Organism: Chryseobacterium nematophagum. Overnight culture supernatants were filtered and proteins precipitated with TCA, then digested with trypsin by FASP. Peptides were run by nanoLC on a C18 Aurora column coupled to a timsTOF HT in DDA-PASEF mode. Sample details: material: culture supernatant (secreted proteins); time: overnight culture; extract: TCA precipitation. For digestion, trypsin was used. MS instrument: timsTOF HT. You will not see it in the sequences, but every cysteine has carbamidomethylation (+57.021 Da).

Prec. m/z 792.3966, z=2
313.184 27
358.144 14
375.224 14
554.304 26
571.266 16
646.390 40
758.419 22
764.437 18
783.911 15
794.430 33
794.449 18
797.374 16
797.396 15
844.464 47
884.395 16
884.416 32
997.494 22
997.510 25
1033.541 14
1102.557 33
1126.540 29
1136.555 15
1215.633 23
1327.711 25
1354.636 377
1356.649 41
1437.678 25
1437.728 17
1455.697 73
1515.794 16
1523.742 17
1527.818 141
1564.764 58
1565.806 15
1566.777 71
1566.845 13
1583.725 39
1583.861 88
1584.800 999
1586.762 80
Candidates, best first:
- KTPMELSYMQVEK, probability 99%
Modifications: none | Calculated monoisotopic mass: 1582.7735 Da | Matched intensity: 23% | Bond coverage: 8 of 12 | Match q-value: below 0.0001 | Protein: Transcription termination/antitermination protein NusG (nusG, A0A3M7L621) | Organism: Chryseobacterium nematophagum | Residues the ladder does not order: P3-M4, Y8-Q10, V11-E12
Ions assigned: 1354.636 -> y_11 | 1455.697 -> y_12 | 884.416 -> y_7 | 1126.540 -> y_9 | 1437.678 -> b_12 | 997.510 -> y_8 | 797.396 -> y_6 | 358.144 -> int. PME | 375.224 -> y_3